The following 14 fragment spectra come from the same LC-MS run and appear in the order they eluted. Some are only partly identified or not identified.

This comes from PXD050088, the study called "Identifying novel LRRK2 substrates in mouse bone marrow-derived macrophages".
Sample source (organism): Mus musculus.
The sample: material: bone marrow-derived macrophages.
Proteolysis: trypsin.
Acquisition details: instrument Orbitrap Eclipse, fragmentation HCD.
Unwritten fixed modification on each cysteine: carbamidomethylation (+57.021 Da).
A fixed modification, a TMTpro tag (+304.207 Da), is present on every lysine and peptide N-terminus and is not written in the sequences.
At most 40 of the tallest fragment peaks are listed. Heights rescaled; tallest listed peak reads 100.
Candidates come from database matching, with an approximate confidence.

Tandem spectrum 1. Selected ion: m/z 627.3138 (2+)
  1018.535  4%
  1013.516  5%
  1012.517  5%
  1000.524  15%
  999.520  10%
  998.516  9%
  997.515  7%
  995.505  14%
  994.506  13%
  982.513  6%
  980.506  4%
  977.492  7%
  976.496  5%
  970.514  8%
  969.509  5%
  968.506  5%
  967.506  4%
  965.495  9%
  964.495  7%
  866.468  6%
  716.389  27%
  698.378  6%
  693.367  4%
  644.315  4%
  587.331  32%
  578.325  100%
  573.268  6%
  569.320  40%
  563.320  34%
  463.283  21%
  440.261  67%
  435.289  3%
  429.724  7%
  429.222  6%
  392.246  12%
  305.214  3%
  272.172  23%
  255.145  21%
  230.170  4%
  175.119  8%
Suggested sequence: SAPS[Phospho]SPAPR (75%); SAPSS[Phospho]PAPR (20%)
Organism: Mus musculus
Neutral mass: 1252.613 Da
Peak annotations, taking the likeliest candidate: p-H3PO4++ at 578.325 | y4 at 440.261 | b5-H3PO4 at 716.389 | y2 at 272.172 | y2-NH3 at 255.145 | b2 at 463.283 | b1 at 392.246 | y1 at 175.119 | y7-H3PO4 at 693.367 | intact tag at 305.214 | a2 at 435.289

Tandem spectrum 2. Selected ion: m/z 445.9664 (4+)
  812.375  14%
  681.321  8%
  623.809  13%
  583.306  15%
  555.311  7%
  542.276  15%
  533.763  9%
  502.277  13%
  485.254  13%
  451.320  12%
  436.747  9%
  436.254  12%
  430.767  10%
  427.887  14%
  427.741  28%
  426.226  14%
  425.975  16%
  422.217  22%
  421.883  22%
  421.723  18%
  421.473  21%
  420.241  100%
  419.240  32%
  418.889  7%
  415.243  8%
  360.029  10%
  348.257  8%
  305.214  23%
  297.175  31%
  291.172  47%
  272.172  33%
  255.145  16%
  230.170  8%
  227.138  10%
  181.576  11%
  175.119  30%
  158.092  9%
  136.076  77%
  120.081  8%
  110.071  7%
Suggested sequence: DYNDGRRT[Phospho]FPR (99%)
Mods: phosphorylation on T8
Molecular formula: C67[13C]7H115N22[15N]2O25P
Organism: Mus musculus
Neutral mass: 1779.836 Da
Peak annotations: b1 at 420.241 | imm. Y at 136.076 | y2 at 272.172 | y3 at 419.240 | y1 at 175.119 | intact tag at 305.214 | p-H3PO4++++ at 421.473 | p-H3PO4++++ isotope at 421.723 | y2-NH3 at 255.145 | b2 at 583.306 | b4 at 812.375 | y4-H3PO4 at 502.277 | int(DGRR) at 485.254 | y7-H3PO4++ at 436.254 | y1-NH3 at 158.092 | imm. F at 120.081 | a2 at 555.311

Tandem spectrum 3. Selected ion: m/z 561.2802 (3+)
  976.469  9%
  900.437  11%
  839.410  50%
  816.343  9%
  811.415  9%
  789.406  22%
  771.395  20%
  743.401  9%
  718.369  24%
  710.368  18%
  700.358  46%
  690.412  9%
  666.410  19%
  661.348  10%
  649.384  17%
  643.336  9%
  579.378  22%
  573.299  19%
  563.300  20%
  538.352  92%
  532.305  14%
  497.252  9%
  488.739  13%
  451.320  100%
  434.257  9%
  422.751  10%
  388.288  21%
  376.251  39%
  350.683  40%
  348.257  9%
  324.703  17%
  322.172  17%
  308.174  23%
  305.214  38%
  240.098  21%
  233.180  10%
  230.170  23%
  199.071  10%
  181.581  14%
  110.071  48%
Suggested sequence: ASS[Phospho]EGAEQSK (70%); AS[Phospho]SEGAEQSK (30%)
Organism: Mus musculus
Neutral mass: 1680.819 Da
Peak annotations, taking the likeliest candidate: y1 at 451.320 | y2 at 538.352 | b1 at 376.251 | intact tag at 305.214 | b5-H3PO4 at 718.369 | b6-H3PO4 at 789.406 | y3 at 666.410 | y3-NH3 at 649.384 | y3-H2O++ at 324.703 | b3-H3PO4 at 532.305 | b4-H3PO4 at 661.348 | a1 at 348.257 | b5 at 816.343

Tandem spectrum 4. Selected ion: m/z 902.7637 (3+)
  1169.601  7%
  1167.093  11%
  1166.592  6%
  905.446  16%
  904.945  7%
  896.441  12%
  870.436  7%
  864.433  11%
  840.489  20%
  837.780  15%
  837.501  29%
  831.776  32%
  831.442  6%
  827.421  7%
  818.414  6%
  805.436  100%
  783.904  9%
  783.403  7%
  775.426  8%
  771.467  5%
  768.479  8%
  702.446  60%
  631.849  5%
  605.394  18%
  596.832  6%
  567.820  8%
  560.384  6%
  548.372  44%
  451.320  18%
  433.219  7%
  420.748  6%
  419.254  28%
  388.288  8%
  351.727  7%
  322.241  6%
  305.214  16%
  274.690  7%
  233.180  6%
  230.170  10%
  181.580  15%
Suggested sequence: VRAHS[Phospho]PAEGASSESSS[Phospho]PGPK (98%)
Mods: phosphorylation on S5 and phosphorylation on S16
Molecular formula: C95[13C]14H180N28[15N]4O43P2
Organism: Mus musculus
Neutral mass: 2705.269 Da
Peak annotations: y4 at 702.446 | y2 at 548.372 | b5-H3PO4 at 837.501 | b5-H3PO4++ at 419.254 | y1 at 451.320 | y3 at 605.394 | intact tag at 305.214 | b13-H3PO4++ isotope at 783.904 | b8-H3PO4++ at 567.820 | b4 at 768.479 | y2++ at 274.690 | y4++ at 351.727 | b15-H3PO4++ at 870.436 | b13-H3PO4++ at 783.403 | b2 at 560.384 | y5-H3PO4 at 771.467 | b10-H3PO4++ at 631.849

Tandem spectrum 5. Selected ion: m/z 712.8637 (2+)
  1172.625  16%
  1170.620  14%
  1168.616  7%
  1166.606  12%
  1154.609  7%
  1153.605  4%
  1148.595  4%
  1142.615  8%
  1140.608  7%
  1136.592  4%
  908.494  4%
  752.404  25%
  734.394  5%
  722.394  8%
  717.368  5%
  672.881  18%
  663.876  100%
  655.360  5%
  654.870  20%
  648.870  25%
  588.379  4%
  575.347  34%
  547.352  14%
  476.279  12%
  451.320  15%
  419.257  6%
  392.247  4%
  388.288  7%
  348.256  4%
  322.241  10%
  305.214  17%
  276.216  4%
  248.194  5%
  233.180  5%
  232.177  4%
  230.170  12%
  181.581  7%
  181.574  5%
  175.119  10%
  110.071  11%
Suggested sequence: NGVPPSS[Phospho]QVR (50%); NGVPPS[Phospho]SQVR (45%)
Organism: Mus musculus
Neutral mass: 1423.713 Da
Peak annotations, taking the likeliest candidate: p-H3PO4++ at 663.876 | b3 at 575.347 | y7-H3PO4 at 752.404 | intact tag at 305.214 | a3 at 547.352 | b2 at 476.279 | y1 at 175.119 | b1 at 419.257 | y6-H3PO4 at 655.360 | y9-H3PO4 at 908.494

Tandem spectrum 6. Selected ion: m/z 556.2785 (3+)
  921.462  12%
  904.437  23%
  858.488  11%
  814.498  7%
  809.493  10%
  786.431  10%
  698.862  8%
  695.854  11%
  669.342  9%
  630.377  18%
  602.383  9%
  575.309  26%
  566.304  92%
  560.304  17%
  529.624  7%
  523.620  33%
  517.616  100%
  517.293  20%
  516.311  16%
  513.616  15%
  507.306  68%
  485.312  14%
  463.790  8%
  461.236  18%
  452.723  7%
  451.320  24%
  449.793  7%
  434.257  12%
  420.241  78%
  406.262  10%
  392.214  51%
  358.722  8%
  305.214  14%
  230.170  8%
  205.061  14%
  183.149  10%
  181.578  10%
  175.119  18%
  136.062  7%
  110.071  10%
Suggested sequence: DPLSS[Phospho]PGGPGSRR (75%); DPLS[Phospho]SPGGPGSRR (15%)
Organism: Mus musculus
Neutral mass: 1665.814 Da
Peak annotations, taking the likeliest candidate: b1 at 420.241 | y8++ at 392.214 | p-H3PO4+++ at 523.620 | y12-H3PO4++ at 575.309 | b2 at 517.293 | y1 at 175.119 | b3 at 630.377 | intact tag at 305.214 | b5-H3PO4 at 786.431 | y7-NH3 at 669.342 | a3 at 602.383

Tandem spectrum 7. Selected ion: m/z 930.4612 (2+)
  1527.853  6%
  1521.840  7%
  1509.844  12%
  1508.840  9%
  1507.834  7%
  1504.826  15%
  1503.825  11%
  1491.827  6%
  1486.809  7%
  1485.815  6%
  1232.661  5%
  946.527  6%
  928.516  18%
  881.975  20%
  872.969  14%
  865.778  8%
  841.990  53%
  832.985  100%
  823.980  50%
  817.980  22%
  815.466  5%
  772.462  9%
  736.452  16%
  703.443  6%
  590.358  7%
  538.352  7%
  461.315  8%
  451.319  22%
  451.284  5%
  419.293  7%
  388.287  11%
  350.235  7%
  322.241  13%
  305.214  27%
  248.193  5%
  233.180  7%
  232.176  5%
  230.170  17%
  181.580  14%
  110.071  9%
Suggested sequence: REIS[Phospho]SS[Phospho]PTSK (40%); REISS[Phospho]S[Phospho]PTSK (25%); REIS[Phospho]S[Phospho]SPTSK (15%); REISSS[Phospho]PT[Phospho]SK (5%)
Organism: Mus musculus
Neutral mass: 1858.908 Da
Peak annotations, taking the likeliest candidate: intact tag at 305.214 | y1 at 451.319 | y4 at 736.452 | b4-H3PO4 at 772.462 | b1 at 461.315 | y2 at 538.352 | b2 at 590.358 | b3 at 703.443

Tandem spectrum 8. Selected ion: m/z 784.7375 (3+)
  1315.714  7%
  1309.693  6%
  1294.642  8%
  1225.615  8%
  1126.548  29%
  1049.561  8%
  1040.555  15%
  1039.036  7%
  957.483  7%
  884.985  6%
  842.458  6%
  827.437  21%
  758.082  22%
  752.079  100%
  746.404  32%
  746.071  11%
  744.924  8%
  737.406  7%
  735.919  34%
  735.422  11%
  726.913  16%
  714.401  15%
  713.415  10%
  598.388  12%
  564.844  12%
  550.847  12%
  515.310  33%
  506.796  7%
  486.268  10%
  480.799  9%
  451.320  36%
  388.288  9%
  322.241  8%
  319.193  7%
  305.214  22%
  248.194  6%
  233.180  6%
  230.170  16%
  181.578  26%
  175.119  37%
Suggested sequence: LRRTES[Phospho]VPSDINNPVDR (90%)
Mods: phosphorylation on S6
Molecular formula: C89[13C]7H164N29[15N]2O35P
Organism: Mus musculus
Neutral mass: 2351.191 Da
Peak annotations: p-H3PO4+++ at 752.079 | y1 at 175.119 | b6-H3PO4++ at 515.310 | y10 at 1126.548 | intact tag at 305.214 | y7 at 827.437 | b16-H3PO4++ at 1040.555 | b10-H3PO4++ at 714.401 | b7-H3PO4++ at 564.844 | y4 at 486.268 | b5++ at 480.799 | y12-H3PO4 at 1294.642 | y11 at 1225.615 | b13-H3PO4++ at 884.985

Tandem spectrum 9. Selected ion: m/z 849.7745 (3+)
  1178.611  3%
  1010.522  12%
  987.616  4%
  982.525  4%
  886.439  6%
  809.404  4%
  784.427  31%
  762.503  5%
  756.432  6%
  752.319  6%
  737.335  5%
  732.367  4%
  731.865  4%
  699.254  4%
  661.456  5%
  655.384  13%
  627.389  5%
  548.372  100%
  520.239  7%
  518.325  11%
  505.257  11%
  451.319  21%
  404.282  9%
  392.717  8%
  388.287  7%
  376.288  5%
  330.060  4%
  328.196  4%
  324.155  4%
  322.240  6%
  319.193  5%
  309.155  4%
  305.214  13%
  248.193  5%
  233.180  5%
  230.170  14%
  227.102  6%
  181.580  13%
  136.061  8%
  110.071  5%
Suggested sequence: VNHEPEPAS[Phospho]GASPGATIPK (50%); VNHEPEPASGAS[Phospho]PGATIPK (50%)
Organism: Mus musculus
Neutral mass: 2546.302 Da
Peak annotations, taking the likeliest candidate: y2 at 548.372 | b4 at 784.427 | y1 at 451.319 | intact tag at 305.214 | b3 at 655.384 | b6 at 1010.522 | b2 at 518.325 | b1 at 404.282 | b4++ at 392.717 | a4 at 756.432 | int(EP) at 227.102 | imm. H at 110.071 | y3 at 661.456 | b3-H2O++ at 319.193 | a3 at 627.389 | a1 at 376.288 | b11++ at 737.335 | y4 at 762.503 | y7 at 987.616 | int(PEP) at 324.155 | b12-H3PO4++ isotope at 732.367 | b3++ at 328.196 | b12-H3PO4++ at 731.865 | a6 at 982.525 | b8 at 1178.611

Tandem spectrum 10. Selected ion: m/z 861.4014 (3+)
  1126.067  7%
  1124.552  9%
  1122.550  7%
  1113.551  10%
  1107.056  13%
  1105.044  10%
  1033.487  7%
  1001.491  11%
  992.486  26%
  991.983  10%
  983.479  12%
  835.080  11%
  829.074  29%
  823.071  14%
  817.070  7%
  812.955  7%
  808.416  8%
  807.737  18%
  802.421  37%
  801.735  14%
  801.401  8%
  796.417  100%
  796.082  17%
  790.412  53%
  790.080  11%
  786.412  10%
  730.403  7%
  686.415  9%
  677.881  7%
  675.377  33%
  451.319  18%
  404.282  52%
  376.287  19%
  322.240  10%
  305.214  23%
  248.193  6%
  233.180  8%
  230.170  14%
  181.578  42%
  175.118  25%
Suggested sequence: VPANVTRQNS[Phospho]SSS[Phospho]DSGGSIVR (30%); VPANVT[Phospho]RQNSSSS[Phospho]DSGGSIVR (20%); VPANVTRQNS[Phospho]SS[Phospho]SDSGGSIVR (10%); VPANVTRQNS[Phospho]S[Phospho]SSDSGGSIVR (10%)
Neutral mass: 2581.182 Da
Peak annotations, taking the likeliest candidate: b1 at 404.282 | y7 at 675.377 | y1 at 175.118 | intact tag at 305.214 | a1 at 376.287 | b4 at 686.415 | y11-H3PO4 at 1033.487

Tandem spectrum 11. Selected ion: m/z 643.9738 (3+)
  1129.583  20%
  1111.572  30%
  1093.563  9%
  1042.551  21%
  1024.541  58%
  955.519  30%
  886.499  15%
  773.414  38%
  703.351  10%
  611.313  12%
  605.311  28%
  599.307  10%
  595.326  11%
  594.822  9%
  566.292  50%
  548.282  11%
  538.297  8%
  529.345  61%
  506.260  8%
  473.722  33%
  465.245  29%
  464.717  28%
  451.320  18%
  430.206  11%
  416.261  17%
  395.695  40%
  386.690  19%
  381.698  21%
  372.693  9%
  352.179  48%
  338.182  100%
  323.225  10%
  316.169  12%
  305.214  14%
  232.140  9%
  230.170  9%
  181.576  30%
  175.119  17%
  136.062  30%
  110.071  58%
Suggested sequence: CTHSSS[Phospho]IEDLALGR (60%); CTHSS[Phospho]SIEDLALGR (35%)
Organism: Mus musculus
Neutral mass: 1928.900 Da
Peak annotations, taking the likeliest candidate: y5 at 529.345 | imm. H at 110.071 | b2 at 566.292 | b3++ at 352.179 | b4++ at 395.695 | y7 at 773.414 | b6-H3PO4++ at 473.722 | y9-H3PO4 at 955.519 | b1 at 465.245 | y10-H3PO4 at 1042.551 | y11-H3PO4 at 1129.583 | b4-H2O++ at 386.690 | y1 at 175.119 | y4 at 416.261 | y8 at 886.499 | intact tag at 305.214 | p-H3PO4+++ at 611.313 | b5-H2O++ at 430.206 | b2-H2O at 548.282 | b3 at 703.351 | y2 at 232.140 | a2 at 538.297

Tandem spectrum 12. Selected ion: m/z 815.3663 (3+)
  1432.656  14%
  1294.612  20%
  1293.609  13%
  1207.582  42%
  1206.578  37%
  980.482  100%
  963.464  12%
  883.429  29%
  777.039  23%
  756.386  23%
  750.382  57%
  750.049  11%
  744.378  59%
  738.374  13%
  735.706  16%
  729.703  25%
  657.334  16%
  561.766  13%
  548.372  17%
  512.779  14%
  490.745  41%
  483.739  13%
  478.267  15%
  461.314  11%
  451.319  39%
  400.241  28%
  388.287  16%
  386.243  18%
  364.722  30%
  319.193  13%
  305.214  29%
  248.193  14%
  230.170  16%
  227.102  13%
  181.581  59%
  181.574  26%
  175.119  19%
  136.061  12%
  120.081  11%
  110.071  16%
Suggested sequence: RPTS[Phospho]AS[Phospho]SSPEPPEFSTFR (70%); RPT[Phospho]SAS[Phospho]SSPEPPEFSTFR (15%); RPTS[Phospho]ASS[Phospho]SPEPPEFSTFR (5%)
Neutral mass: 2443.077 Da
Peak annotations, taking the likeliest candidate: y8 at 980.482 | y10 isotope at 1207.582 | y8++ at 490.745 | y10 at 1206.578 | b4-H3PO4++ at 364.722 | y7 at 883.429 | intact tag at 305.214 | b5-H3PO4++ at 400.241 | y1 at 175.119 | y5 at 657.334 | b6-H3PO4++ at 483.739 | y11 at 1293.609 | y8-NH3 at 963.464 | imm. F at 120.081 | b1 at 461.314

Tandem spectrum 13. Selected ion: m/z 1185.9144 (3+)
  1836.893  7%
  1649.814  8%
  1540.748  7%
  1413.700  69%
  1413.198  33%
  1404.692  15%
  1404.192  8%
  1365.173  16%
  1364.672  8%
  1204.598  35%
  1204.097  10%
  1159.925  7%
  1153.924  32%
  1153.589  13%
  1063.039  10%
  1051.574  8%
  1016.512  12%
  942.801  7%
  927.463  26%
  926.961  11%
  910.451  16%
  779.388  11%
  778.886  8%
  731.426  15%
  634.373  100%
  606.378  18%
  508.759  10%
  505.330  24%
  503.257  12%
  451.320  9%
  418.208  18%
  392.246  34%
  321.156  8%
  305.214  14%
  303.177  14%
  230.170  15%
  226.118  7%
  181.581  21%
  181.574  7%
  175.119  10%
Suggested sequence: SLEPPPGS[Phospho]PGEASLPGAAPSLQDEVREAEAGR (90%)
Mods: phosphorylation on S8
Molecular formula: C142[13C]7H241N40[15N]2O56P
Organism: Mus musculus
Neutral mass: 3554.721 Da
Peak annotations: b3 at 634.373 | b1 at 392.246 | b2 at 505.330 | a3 at 606.378 | b4 at 731.426 | intact tag at 305.214 | y3 at 303.177 | y5 at 503.257 | y9 at 1016.512 | y18++ at 926.961 | y14++ isotope at 779.388 | y9++ at 508.759 | y24++ at 1204.097 | y1 at 175.119 | b8-H3PO4 at 1051.574 | y14++ at 778.886 | int(PGA) at 226.118

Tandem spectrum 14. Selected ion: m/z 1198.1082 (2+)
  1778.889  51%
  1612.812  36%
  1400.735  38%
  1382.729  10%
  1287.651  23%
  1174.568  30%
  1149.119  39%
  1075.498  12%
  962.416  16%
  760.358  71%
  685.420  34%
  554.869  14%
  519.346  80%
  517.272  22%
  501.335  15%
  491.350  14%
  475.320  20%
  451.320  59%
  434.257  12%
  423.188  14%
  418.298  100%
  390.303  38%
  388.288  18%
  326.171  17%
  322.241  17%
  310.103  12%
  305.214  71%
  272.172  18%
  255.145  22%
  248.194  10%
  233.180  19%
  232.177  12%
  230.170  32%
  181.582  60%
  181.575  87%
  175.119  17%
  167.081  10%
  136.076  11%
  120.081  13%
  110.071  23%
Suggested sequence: LTPS[Phospho]PDIIVLSDNEASSPR (99%)
Mods: phosphorylation on S4
Molecular formula: C94[13C]7H169N24[15N]2O38P
Organism: Mus musculus
Neutral mass: 2394.202 Da
Peak annotations: b1 at 418.298 | b2 at 519.346 | intact tag at 305.214 | y7 at 760.358 | y17-H3PO4 at 1778.889 | p-H3PO4++ at 1149.119 | a1 at 390.303 | y13 at 1400.735 | y15 at 1612.812 | b4-H3PO4 at 685.420 | y11 at 1174.568 | y12 at 1287.651 | y2-NH3 at 255.145 | y5 at 517.272 | y2 at 272.172 | y1 at 175.119 | int(PDI) at 326.171 | y9 at 962.416 | b2-H2O at 501.335 | a2 at 491.350 | y10 at 1075.498 | y13-H2O at 1382.729